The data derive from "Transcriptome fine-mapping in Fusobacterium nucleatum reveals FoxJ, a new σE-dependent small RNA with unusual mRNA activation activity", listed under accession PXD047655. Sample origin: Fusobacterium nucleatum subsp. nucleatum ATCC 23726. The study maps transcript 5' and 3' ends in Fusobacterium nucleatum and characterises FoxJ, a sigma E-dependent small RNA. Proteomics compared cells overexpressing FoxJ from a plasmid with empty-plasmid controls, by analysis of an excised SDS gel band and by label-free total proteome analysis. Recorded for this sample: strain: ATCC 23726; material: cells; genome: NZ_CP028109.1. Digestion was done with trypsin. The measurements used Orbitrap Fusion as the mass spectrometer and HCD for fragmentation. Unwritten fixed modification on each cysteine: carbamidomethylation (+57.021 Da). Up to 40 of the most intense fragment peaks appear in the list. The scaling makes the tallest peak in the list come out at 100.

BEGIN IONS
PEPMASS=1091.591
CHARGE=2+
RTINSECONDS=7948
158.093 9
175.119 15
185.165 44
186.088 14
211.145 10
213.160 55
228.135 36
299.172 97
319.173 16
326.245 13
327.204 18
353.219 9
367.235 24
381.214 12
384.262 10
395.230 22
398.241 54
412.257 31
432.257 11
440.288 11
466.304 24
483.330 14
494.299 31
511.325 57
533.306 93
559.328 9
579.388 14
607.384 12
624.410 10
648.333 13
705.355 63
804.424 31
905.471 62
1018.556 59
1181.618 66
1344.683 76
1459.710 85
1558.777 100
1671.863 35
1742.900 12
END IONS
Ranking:
1) LVLNAIVDYYLTVGDTIGSR (prob. 0.99)
Mods: none
Formula: C99H160N24O31
Calculated monoisotopic mass: 2181.1681 Da
Protein match: Heat-inducible transcription repressor HrcA (hrcA, Q8RH08)
Location: 20-39
Taxon: Fusobacterium nucleatum
Neutral mass: 2181.167 Da
Residues the ladder does not order: L1-V2, G18-S19
Peak labels:
y_1	175.119
y_3	319.173
y_4	432.257
y_5	533.306
y_6	648.333
y_7	705.355
y_8	804.424
y_9	905.471
y_10	1018.556
y_11	1181.618
y_12	1344.683
y_13	1459.710
y_14	1558.777
y_15	1671.863
y_16	1742.900
b_2	213.160
b_3	326.245
b_4	440.288
b_5	511.325
b_6	624.410
y_1-NH3	158.093
b_5-NH3	494.299
b_6-NH3	607.384
a_2	185.165
a_5	483.330
int(NA)	186.088
int(LN)	228.135
int(LNA)	299.172
int(VLN)	327.204
int(VLNA)	398.241
int(LNAI)	412.257